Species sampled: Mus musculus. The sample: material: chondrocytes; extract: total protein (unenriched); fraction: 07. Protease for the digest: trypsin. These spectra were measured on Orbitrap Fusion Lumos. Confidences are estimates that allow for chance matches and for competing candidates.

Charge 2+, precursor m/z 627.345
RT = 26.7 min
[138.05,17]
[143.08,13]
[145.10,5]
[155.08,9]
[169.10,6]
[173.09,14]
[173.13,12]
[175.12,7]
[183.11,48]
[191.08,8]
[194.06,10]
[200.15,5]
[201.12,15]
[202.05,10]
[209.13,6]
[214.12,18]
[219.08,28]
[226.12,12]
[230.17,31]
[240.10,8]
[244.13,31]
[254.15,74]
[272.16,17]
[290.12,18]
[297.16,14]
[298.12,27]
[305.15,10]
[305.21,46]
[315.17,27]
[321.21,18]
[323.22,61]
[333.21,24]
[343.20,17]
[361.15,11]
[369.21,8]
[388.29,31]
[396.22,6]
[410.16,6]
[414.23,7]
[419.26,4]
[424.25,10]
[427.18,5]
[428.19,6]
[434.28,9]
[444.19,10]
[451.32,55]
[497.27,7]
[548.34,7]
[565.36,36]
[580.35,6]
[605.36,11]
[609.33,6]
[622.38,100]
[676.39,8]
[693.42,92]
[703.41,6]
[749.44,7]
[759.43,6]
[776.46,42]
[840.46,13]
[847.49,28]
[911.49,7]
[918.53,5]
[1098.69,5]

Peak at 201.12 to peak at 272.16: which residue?
Taking the difference yields 71.04, in agreement with alanine (A), residue mass 71.04.

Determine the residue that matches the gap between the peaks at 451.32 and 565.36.
gap=114.04; residue=asparagine (N); residue mass=114.04

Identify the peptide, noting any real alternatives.
VTAAAM(+15.99)AGNK(+304.21) [99%]

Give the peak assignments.
int AA 143.08, int TA-CO 145.10, int TA-H2O 155.08, int TA 173.09, a(2) 173.13, b(2)-H2O 183.11, int AM(+15.99)-CO 191.08, b(2) 201.12, int AAA 214.12, int AM(+15.99) 219.08, int TAA-H2O 226.12, int TAA 244.13, b(3)-H2O 254.15, b(3) 272.16, int AAM(+15.99) 290.12, cleaved tag 305.21, int TAAA 315.17, b(4) 343.20, int AAAM(+15.99) 361.15, b(5)-H2O 396.22, b(5) 414.23, y(1) 451.32, b(6)-CH4SO 497.27, y(2)-NH3 548.34, y(2) 565.36, y(3)-NH3 605.36, y(3) 622.38, y(4)-NH3 676.39, y(4) 693.42, y(5)-CH4SO 776.46, y(5) 840.46, y(6)-CH4SO 847.49, y(6) 911.49, y(7)-CH4SO 918.53